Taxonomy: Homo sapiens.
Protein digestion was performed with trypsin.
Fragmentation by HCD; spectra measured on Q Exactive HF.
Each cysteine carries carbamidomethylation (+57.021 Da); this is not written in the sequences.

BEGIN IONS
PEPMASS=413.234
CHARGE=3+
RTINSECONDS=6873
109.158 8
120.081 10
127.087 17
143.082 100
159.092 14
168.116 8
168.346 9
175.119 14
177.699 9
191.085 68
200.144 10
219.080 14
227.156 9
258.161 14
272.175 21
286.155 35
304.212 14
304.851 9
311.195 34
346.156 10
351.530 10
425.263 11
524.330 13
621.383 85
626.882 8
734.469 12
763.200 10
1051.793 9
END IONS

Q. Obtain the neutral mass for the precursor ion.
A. It is 1236.680 Da, since (m/z − 1.00728) × 3 gives that value.

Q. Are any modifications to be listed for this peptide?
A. None to report.

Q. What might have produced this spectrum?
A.
#1 SMVWLPVLHR: 0.99

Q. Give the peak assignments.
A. 159.092 [imm(W)] | 175.119 [y1] | 191.085 [a2] | 219.080 [b2] | 258.161 [VW-CO internal] | 286.155 [VW internal] | 311.195 [y5²⁺] | 425.263 [y3] | 524.330 [y4] | 621.383 [y5] | 734.469 [y6]

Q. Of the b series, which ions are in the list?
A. b2.

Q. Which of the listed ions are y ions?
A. y1, y3, y4, y5 and y6.